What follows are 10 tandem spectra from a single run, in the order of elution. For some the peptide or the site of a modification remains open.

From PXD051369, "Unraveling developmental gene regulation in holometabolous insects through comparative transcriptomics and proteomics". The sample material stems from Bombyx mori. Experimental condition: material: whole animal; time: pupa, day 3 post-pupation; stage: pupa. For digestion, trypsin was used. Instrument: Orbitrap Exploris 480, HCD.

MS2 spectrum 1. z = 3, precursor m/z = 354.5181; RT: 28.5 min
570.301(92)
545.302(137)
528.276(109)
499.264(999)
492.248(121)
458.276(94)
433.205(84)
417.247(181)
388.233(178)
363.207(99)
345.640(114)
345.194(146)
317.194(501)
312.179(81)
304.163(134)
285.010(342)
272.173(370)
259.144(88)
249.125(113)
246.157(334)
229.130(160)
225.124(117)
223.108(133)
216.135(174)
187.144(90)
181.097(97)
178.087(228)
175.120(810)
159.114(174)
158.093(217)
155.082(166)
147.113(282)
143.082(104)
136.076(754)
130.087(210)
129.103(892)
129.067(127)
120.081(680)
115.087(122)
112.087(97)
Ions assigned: {"175.120": "y1", "246.157": "y2", "317.194": "y3", "388.233": "y4", "499.264": "y5", "570.301": "y6", "216.135": "b2", "363.207": "b3", "492.248": "b4", "158.093": "y1-NH3", "229.130": "y2-NH3", "345.194": "b3-H2O", "115.087": "int(AA-CO)", "143.082": "int(AA)", "112.087": "Imm-R-NH3", "120.081": "Imm-F"}
Sequence: SKFEAE(-18.01)AAAR
How sure: 0.90
Cleavages seen: 8 of 9
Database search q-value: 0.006

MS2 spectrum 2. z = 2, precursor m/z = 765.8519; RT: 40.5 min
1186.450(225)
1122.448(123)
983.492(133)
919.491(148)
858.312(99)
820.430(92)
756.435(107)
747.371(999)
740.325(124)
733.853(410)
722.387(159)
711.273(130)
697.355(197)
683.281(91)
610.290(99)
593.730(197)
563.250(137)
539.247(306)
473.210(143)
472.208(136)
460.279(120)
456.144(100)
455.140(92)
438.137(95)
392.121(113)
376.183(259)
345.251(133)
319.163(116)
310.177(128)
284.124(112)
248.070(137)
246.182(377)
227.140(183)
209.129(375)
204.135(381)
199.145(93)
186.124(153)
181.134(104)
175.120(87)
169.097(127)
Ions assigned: {"246.182": "y2", "345.251": "y3", "460.279": "y4", "820.430": "y7", "983.492": "y8", "248.070": "b2", "711.273": "b5", "858.312": "b6", "1186.450": "b9", "593.730": "b9²⁺", "919.491": "y8-CH4SO", "1122.448": "b9-CH4SO", "683.281": "a5", "733.853": "precursor-CH4SO²⁺"}
Sequence: SC(+57.02)DK(+57.02)YM(+15.99)NVDVVK
How sure: 0.65
Alternatives: SC(+57.02)D(+57.02)KYM(+15.99)NVDVVK (prob. 0.05); something unlisted (prob. 0.30)

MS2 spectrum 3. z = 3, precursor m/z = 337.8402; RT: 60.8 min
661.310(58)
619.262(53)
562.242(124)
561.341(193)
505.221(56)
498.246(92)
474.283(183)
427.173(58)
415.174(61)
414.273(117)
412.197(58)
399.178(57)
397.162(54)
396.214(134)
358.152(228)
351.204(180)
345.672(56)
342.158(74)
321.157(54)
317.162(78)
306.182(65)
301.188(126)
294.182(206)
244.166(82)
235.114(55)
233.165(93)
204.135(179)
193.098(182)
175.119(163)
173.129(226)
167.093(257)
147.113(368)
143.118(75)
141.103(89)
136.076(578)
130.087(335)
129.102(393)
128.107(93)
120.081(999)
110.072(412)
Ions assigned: {"147.113": "y1", "294.182": "y2", "396.214": "y6²⁺", "415.174": "b3", "562.242": "b4", "619.262": "b5", "129.102": "y1-H2O", "130.087": "y1-NH3", "397.162": "b3-H2O", "193.098": "a2", "342.158": "int(H(+57.02)F)", "358.152": "int(YH(+57.02))", "399.178": "int(H(+57.02)FG)", "498.246": "int(H(+57.02)FGV)", "505.221": "int(YH(+57.02)F)", "110.072": "Imm-H", "120.081": "Imm-F", "136.076": "Imm-Y"}
Sequence: GYH(+57.02)FGVFK
How sure: 0.65
Alternatives: something unlisted (prob. 0.35)

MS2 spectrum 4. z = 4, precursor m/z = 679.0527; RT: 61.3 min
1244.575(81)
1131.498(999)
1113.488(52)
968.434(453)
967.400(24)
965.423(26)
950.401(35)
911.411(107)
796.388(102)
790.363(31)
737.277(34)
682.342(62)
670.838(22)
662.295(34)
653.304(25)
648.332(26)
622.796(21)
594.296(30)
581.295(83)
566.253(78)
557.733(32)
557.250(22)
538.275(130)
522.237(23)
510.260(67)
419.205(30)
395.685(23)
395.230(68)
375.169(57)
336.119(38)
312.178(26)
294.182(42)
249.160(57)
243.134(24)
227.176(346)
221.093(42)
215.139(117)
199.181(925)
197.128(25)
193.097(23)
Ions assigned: {"312.178": "y2", "538.275": "y4", "653.304": "y5", "790.363": "y6", "395.685": "y6²⁺", "243.134": "b2", "215.139": "a2"}
Sequence: ELYGSIHNN(+0.98)GHSFTAYMHDPEHR
How sure: 0.45
Alternatives: ELYGSIHN(+0.98)NGHSFTAYMHDPEHR (prob. 0.10); something unlisted (prob. 0.45)

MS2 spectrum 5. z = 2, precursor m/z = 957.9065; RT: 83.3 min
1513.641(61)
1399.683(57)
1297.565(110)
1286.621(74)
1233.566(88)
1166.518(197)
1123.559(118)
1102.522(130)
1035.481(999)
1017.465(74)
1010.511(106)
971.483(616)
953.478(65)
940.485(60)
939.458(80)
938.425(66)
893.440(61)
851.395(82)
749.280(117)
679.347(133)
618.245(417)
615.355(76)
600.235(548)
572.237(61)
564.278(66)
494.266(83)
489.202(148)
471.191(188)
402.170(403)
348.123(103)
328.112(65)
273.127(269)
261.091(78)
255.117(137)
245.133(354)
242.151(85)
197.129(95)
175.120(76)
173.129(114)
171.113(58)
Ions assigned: {"494.266": "y4", "679.347": "y6", "851.395": "y8", "938.425": "y9", "1035.481": "y10", "1166.518": "y11", "1297.565": "y12", "1513.641": "y14", "273.127": "b2", "402.170": "b3", "489.202": "b4", "618.245": "b5", "749.280": "b6", "971.483": "y10-CH4SO", "1017.465": "y10-H2O", "1102.522": "y11-CH4SO", "1233.566": "y12-CH4SO", "255.117": "b2-H2O", "471.191": "b4-H2O", "600.235": "b5-H2O", "245.133": "a2", "261.091": "int(ME)", "348.123": "int(MES)"}
Sequence: (+42.01)-VMESEMMPSGDGQTM(+15.99)VK
How sure: 0.90
Cleavages seen: 10 of 16
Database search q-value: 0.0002

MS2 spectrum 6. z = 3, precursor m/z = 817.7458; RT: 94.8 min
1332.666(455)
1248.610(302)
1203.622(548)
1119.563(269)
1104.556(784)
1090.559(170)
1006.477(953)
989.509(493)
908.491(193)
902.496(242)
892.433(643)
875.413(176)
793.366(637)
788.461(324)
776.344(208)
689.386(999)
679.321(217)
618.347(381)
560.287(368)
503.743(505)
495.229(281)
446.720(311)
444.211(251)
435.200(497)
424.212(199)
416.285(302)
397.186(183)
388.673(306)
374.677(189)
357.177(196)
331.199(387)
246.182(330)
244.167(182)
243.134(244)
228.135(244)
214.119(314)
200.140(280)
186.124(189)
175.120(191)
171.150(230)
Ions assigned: {"246.182": "y2", "416.285": "y4", "618.347": "y6", "689.386": "y7", "788.461": "y8", "902.496": "y9", "1104.556": "y11", "1203.622": "y12", "1332.666": "y13", "435.200": "b4", "679.321": "b6", "793.366": "b7", "397.186": "b7²⁺", "892.433": "b8", "446.720": "b8²⁺", "1006.477": "b9", "503.743": "b9²⁺", "1119.563": "b10", "560.287": "b10²⁺", "1248.610": "b11", "776.344": "b7-NH3", "388.673": "b7-NH3²⁺", "875.413": "b8-NH3", "495.229": "b9-NH3²⁺", "186.124": "int(NV-CO)", "200.140": "int(NI-CO)", "214.119": "int(NV)", "228.135": "int(NI)", "243.134": "int(IE)", "357.177": "int(NIE)"}
Sequence: LN(-17.03)HSPFNVNIEVDSNVASDAVVK
How sure: 0.60
Alternatives: something unlisted (prob. 0.40)

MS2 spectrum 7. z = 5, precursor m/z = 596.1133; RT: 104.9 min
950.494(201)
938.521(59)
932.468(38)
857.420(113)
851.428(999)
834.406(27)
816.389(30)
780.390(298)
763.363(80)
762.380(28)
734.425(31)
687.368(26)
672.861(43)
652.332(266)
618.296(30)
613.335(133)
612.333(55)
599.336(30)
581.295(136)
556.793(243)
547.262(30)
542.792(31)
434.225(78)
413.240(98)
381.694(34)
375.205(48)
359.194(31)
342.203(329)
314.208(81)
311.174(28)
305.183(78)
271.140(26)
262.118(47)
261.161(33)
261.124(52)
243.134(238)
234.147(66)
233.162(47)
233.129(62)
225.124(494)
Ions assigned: {"359.194": "y3", "857.420": "y7", "556.793": "b9²⁺", "613.335": "b10²⁺"}
Sequence: K(+57.02)VLVYHEGELFPYLFNIPHYTPDK
How sure: 0.15
Alternatives: KVLVYH(+57.02)EGELFPYLFNIPHYTPDK (prob. 0.10); something unlisted (prob. 0.75)

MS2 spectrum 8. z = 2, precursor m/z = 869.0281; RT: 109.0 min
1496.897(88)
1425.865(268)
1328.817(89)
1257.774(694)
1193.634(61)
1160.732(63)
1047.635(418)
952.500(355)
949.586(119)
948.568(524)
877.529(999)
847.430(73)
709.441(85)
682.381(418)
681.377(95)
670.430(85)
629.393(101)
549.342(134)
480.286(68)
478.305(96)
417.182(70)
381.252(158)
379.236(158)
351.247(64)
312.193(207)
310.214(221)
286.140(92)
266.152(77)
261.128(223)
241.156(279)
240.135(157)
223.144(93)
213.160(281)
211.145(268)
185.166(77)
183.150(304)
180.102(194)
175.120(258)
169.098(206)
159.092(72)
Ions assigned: {"175.120": "y1", "709.441": "y7", "877.529": "y9", "948.568": "y10", "1047.635": "y11", "1160.732": "y12", "1257.774": "y13", "629.393": "y13²⁺", "1328.817": "y14", "1425.865": "y15", "1496.897": "y16", "241.156": "b2", "312.193": "b3", "480.286": "b5", "223.144": "b2-H2O", "213.160": "a2", "169.098": "int(AP)", "183.150": "int(PI-CO)", "211.145": "int(PI)", "240.135": "int(APA)", "266.152": "int(PAP)", "310.214": "int(PIV)", "379.236": "int(PAPI)", "381.252": "int(APIV)", "478.305": "int(PAPIV)", "549.342": "int(PAPIVA)"}
Sequence: (+42.01)-VVAPAPIVAPAPVVAPAR
How sure: 0.70
Alternatives: something unlisted (prob. 0.30)

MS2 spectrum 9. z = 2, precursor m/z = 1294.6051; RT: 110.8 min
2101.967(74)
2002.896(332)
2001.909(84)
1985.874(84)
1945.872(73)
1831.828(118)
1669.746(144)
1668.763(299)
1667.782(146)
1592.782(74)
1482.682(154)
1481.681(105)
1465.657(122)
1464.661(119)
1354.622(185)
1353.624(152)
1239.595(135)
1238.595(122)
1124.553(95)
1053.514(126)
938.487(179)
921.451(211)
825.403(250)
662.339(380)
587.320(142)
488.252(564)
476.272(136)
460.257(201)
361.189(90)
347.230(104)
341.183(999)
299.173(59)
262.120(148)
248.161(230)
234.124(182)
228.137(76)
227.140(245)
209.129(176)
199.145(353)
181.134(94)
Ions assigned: {"248.161": "y2", "347.230": "y3", "476.272": "y4", "662.339": "y6", "825.403": "y7", "938.487": "y8", "1053.514": "y9", "1124.553": "y10", "1238.595": "y11", "1353.624": "y12", "1481.681": "y13", "2001.909": "y17", "227.140": "b2", "341.183": "b3", "488.252": "b4", "587.320": "b5", "921.451": "b8", "1464.661": "b12", "209.129": "b2-H2O", "199.145": "a2", "460.257": "a4", "228.137": "int(IN)", "234.124": "int(NF-CO)", "262.120": "int(NF)", "361.189": "int(NFV)", "1239.595": "y11 M+1", "1354.622": "y12 M+1", "1465.657": "b12 M+1", "1482.682": "y13 M+1"}
Sequence: (+42.01)-AINFVGNYWQDNADLYGEEVTK
How sure: 0.90
Cleavages seen: 16 of 21
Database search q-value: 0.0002

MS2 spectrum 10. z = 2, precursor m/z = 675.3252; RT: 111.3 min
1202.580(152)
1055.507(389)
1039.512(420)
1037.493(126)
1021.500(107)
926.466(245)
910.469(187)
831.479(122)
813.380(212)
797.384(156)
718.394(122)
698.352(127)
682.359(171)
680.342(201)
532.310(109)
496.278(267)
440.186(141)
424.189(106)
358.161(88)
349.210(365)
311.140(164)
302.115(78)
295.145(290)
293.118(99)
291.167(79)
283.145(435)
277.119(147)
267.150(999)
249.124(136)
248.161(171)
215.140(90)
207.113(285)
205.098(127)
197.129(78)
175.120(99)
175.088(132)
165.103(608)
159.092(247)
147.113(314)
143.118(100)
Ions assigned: {"147.113": "y1", "248.161": "y2", "349.210": "y3", "496.278": "y4", "698.352": "y5", "813.380": "y6", "926.466": "y7", "1055.507": "y8", "1202.580": "y9", "295.145": "b2", "424.189": "b3", "680.342": "y5-H2O", "1037.493": "y8-H2O", "267.150": "a2", "249.124": "int(FT)", "277.119": "int(FE)", "358.161": "int(ELD)", "159.092": "Imm-W"}
Sequence: FFELDW(+15.99)FTTK
How sure: 0.70
Alternatives: something unlisted (prob. 0.30)